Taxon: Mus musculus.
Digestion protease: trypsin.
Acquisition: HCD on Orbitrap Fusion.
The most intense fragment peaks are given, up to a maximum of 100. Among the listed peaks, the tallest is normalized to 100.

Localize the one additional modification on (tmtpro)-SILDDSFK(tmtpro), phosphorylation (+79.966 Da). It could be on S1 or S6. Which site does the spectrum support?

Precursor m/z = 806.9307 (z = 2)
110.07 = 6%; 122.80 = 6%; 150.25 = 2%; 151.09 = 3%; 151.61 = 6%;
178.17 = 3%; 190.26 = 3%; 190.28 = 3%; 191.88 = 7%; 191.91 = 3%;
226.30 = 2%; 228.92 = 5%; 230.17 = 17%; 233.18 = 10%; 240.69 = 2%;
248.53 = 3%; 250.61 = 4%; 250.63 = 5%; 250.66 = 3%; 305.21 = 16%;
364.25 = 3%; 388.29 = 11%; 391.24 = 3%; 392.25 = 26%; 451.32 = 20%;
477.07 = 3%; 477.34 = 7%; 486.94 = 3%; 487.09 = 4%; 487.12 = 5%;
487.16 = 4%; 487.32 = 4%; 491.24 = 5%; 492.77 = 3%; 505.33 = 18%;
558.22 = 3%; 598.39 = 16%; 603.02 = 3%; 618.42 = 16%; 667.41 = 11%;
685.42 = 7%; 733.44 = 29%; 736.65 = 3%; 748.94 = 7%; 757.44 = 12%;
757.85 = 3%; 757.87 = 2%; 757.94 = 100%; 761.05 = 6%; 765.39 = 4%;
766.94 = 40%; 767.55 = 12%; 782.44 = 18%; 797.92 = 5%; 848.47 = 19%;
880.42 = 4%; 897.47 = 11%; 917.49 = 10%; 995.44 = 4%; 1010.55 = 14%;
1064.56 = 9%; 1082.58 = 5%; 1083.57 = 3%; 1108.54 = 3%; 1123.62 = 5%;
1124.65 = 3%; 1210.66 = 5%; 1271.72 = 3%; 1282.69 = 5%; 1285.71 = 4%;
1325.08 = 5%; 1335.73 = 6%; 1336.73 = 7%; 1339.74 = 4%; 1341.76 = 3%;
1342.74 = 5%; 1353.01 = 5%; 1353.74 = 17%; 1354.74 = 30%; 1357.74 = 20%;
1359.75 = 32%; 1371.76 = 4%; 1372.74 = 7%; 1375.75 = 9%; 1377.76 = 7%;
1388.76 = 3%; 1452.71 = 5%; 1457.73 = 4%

Position of the modification: S6. Written out: (tmtpro)-SILDDS(ph)FK(tmtpro). S6, not S1, is consistent with b1 at 392.25, b4 at 733.44 and b5 at 848.47.

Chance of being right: 0.99
Ions assigned: 305.21 (cleaved tag), 364.25 (a1), 392.25 (b1), 451.32 (y1), 477.34 (a2), 487.32 (b2-H2O), 505.33 (b2), 598.39 (y2), 618.42 (b3), 667.41 (y3-H3PO4), 733.44 (b4), 757.94 (precursor-H3PO4++), 765.39 (y3), 782.44 (y4-H3PO4), 797.92 (precursor-H2O++), 848.47 (b5), 880.42 (y4), 897.47 (y5-H3PO4), 917.49 (b6-H3PO4), 995.44 (y5), 1010.55 (y6-H3PO4), 1064.56 (b7-H3PO4), 1108.54 (y6), 1123.62 (y7-H3PO4)